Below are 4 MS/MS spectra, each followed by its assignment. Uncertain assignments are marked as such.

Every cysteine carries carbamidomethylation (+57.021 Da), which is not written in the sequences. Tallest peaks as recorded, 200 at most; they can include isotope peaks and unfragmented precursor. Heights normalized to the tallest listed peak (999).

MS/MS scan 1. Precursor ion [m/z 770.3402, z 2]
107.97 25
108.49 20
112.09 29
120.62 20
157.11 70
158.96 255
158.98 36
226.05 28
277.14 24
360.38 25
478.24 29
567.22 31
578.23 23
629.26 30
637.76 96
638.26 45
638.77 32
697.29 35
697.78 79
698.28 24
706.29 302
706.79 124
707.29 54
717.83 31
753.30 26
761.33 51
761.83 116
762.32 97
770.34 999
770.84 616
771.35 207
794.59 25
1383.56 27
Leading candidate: unidentified

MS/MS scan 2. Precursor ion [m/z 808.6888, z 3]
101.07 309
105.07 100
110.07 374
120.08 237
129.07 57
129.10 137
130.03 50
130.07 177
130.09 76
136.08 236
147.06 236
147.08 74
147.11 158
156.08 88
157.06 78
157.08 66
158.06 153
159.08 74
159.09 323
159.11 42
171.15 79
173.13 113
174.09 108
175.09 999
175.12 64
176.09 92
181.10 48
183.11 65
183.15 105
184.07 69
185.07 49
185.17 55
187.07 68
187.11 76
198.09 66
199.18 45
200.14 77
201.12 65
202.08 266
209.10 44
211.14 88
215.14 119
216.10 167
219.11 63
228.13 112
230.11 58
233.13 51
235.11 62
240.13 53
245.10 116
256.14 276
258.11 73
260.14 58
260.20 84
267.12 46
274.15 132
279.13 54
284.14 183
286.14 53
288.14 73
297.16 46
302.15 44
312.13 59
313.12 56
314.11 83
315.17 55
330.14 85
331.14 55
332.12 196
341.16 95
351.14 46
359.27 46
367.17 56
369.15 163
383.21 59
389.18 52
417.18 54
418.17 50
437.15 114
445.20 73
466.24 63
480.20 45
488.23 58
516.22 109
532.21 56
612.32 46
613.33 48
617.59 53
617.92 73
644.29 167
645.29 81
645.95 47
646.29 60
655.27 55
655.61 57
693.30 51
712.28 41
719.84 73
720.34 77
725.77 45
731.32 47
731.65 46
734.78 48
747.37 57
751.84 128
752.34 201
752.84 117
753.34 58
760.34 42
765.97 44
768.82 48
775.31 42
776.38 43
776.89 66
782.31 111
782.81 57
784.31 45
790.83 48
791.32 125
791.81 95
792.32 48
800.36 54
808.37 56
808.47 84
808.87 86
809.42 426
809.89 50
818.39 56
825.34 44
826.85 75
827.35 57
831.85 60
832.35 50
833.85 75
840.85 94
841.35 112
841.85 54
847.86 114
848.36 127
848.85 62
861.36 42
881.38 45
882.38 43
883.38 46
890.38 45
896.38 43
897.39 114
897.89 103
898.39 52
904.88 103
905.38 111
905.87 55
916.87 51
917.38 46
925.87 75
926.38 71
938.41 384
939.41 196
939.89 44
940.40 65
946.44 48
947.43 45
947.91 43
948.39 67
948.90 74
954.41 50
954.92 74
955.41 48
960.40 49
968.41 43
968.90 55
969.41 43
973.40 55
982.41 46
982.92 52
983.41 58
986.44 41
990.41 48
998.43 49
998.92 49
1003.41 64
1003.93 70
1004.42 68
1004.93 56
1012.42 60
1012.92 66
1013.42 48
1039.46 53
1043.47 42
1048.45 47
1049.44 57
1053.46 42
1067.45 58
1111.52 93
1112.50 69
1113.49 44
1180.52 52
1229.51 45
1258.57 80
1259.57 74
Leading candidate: none found

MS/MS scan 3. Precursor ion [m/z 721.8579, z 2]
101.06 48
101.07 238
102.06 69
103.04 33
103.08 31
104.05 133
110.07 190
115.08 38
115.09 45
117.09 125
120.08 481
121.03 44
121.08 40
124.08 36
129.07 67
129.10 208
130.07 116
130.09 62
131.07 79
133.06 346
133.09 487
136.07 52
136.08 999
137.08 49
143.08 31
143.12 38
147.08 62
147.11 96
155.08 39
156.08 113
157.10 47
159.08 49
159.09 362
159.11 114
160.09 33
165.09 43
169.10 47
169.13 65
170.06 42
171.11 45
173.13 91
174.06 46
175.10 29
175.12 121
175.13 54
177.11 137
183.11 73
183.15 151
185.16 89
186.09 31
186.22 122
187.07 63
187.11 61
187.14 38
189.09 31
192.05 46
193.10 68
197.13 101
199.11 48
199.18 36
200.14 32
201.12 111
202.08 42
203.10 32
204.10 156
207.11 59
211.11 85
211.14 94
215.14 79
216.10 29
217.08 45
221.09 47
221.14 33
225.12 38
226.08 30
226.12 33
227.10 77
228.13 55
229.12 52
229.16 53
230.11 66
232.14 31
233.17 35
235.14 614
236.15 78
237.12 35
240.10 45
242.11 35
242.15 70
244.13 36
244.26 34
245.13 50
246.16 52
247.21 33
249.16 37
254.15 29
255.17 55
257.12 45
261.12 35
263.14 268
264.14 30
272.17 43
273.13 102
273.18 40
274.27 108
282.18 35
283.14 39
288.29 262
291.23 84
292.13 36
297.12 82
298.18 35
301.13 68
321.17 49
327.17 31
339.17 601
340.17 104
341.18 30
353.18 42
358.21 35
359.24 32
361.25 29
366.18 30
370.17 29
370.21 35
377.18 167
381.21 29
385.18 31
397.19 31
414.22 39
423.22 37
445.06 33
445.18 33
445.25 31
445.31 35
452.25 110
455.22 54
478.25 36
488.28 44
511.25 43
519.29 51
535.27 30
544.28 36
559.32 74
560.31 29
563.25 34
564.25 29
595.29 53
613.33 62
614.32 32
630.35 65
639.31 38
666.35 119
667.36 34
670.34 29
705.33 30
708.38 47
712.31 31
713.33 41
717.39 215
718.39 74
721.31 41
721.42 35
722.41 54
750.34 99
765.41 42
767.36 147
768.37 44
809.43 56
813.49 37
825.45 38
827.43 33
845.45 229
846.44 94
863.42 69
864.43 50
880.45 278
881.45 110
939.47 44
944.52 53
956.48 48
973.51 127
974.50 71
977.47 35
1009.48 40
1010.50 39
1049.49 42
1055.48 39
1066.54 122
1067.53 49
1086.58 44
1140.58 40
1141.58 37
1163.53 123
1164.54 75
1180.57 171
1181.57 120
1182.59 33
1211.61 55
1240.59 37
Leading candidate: no peptide assigned

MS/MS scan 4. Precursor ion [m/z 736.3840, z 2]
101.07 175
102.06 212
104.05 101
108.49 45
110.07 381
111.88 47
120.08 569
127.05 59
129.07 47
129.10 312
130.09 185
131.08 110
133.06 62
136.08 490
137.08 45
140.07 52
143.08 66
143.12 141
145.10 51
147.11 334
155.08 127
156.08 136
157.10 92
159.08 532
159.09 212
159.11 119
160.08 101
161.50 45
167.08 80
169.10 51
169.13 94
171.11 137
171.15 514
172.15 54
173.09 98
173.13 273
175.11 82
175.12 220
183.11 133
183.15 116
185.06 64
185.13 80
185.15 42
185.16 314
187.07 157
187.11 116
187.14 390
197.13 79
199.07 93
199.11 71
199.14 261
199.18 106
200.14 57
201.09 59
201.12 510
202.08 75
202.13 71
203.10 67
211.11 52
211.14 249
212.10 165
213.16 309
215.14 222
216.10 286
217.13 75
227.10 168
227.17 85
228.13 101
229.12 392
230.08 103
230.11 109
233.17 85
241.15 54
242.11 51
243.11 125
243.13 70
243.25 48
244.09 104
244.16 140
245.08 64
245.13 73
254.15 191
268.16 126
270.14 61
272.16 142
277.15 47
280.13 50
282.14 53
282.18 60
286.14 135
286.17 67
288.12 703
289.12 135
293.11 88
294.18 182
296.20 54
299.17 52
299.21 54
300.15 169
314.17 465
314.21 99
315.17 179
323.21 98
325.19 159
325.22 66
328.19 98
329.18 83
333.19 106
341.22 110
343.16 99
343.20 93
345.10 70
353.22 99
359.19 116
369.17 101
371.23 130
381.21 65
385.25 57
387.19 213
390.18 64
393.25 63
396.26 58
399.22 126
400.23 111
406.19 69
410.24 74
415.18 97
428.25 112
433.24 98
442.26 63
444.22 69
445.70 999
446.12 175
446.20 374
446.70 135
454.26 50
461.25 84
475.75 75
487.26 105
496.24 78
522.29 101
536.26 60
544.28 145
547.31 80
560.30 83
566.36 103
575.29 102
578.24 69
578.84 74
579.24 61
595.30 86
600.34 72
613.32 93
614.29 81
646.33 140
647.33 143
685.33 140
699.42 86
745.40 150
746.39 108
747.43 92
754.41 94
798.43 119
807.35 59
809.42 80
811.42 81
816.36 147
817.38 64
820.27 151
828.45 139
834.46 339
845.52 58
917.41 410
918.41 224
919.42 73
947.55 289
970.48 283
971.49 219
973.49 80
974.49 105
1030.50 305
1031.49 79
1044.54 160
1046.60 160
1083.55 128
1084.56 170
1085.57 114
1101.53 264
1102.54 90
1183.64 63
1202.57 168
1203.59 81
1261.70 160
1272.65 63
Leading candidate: none found

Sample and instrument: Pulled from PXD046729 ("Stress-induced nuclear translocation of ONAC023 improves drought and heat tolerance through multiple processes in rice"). Source organism: Oryza sativa. The study asks how the rice NAC transcription factor ONAC023 is moved into the nucleus under drought and heat stress. Anti-FLAG immunoprecipitation followed by mass spectrometry was done on seedlings of a line overexpressing FLAG-tagged ONAC023 and on wild-type seedlings, after drought or heat stress, in two repeats, to find interacting proteins. Mass spectrometer used: LTQ Orbitrap Velos. Fragment m/z values are accurate only to about 0.5.